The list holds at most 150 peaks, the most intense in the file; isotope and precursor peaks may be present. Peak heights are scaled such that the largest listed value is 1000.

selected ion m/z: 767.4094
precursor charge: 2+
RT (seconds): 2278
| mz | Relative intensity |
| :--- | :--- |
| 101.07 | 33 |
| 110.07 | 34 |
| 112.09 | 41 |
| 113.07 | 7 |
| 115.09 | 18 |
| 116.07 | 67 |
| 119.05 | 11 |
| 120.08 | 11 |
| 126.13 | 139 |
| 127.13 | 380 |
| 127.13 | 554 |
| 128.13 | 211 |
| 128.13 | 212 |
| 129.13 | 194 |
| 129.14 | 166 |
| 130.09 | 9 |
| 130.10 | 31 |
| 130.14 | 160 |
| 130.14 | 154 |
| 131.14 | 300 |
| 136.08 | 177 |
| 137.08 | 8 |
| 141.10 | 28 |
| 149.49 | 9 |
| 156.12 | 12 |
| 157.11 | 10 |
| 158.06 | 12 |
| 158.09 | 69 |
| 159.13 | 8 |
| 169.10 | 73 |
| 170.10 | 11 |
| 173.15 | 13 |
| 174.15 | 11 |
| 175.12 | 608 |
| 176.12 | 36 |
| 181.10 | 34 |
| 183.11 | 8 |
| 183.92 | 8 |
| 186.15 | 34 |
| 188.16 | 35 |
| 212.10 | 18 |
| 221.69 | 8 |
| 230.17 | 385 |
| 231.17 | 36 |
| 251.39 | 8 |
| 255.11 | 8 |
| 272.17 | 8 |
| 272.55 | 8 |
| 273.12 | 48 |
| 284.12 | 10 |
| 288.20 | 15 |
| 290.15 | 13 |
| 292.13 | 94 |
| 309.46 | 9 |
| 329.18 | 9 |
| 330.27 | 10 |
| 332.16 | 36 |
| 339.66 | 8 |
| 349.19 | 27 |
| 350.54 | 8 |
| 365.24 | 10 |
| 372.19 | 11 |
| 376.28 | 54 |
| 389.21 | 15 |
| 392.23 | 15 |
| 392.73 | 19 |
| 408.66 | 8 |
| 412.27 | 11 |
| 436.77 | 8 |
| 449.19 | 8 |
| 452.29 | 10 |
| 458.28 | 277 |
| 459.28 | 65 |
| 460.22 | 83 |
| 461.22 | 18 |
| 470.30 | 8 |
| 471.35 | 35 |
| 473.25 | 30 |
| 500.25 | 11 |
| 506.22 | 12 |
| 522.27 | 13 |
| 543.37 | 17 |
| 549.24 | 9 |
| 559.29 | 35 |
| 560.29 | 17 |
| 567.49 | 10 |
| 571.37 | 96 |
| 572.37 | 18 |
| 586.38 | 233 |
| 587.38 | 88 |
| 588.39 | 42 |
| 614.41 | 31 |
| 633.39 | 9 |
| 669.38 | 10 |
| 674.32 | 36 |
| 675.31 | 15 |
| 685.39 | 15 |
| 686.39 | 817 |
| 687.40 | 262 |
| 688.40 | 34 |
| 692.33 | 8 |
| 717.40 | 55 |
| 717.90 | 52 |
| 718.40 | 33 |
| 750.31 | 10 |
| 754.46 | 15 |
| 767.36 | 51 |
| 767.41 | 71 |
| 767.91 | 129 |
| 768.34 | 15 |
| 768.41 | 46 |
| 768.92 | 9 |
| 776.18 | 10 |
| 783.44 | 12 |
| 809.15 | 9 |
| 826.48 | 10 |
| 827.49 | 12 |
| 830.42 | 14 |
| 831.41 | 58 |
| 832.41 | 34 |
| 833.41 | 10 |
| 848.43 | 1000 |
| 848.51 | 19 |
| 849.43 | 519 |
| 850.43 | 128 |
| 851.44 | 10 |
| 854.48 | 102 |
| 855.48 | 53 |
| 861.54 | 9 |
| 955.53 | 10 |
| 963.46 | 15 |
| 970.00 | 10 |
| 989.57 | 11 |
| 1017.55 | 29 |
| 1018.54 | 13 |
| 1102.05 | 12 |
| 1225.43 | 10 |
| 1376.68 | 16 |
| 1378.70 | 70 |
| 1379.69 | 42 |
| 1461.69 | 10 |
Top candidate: (tmt)-K(succ)LDPAYQVDR, probable
Chemical formula: C65[13C]4H109N16[15N]O22; Theoretical neutral mass: 1532.8038 Da; Precursor error: +0.3 ppm; Bonds covered: 9 of 9; Protein: Myosin-binding protein C, fast-type (Mybpc2, Q5XKE0); Protein positions: 256-265
Fragment annotation: 101.07 Imm-Q, 112.09 Imm-R-NH3, 126.13 reporter ion, 127.13 reporter ion, 127.13 reporter ion, 128.13 reporter ion, 128.13 reporter ion, 129.13 reporter ion, 129.14 reporter ion, 130.14 reporter ion, 130.14 reporter ion, 131.14 reporter ion, 136.08 Imm-Y, 137.08 Imm-Y 13C, 141.10 PA-CO internal, 157.11 y1-H2O, 158.09 y1-NH3, 169.10 PA internal, 170.10 PA internal 13C, 175.12 y1, 176.12 y1 13C, 230.17 whole tag, 231.17 whole tag 13C, 273.12 y2-NH3, 284.12 DPA internal, 290.15 y2, 292.13 YQ internal, 332.16 y5-NH3^2, 372.19 y3-NH3, 389.21 y3, 458.28 b1, 459.28 b1 13C, 460.22 PAYQ internal, 461.22 PAYQ internal 13C, 500.25 y4-NH3, 506.22 YQVD internal, 543.37 a2, 559.29 PAYQV internal, 560.29 PAYQV internal 13C, 571.37 b2, 572.37 b2 13C, 674.32 PAYQVD internal, 675.31 PAYQVD internal 13C, 686.39 b3, 687.40 b3 13C, 688.40 b3 13C2, 767.41 p^2, 767.91 p^2 13C, 768.41 p^2 13C2, 768.92 p^2 13C3, 783.44 b4, 826.48 a5, 830.42 y7-H2O, 831.41 y7-NH3, 832.41 y7-NH3 13C, 833.41 y7-NH3 13C2, 848.43 y7, 849.43 y7 13C, 850.43 y7 13C2, 851.44 y7 13C3, 854.48 b5, 855.48 b5 13C, 963.46 y8, 1017.55 b6

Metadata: Source organism: Mus musculus. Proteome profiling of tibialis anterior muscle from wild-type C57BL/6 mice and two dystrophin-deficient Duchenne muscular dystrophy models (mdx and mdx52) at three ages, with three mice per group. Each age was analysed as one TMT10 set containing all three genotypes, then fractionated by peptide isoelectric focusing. Recorded for this sample: strain: C57BL/6 background; material: tibialis anterior muscle; health: mixed: healthy and Duchenne muscular dystrophy models; time: 80 weeks of age; multiplexed genotypes: wild type, mdx, mdx52 (3 mice each); fraction: IEF fraction 09. The proteins underwent trypsin digestion. The measurements used Q Exactive as the mass spectrometer and HCD for fragmentation.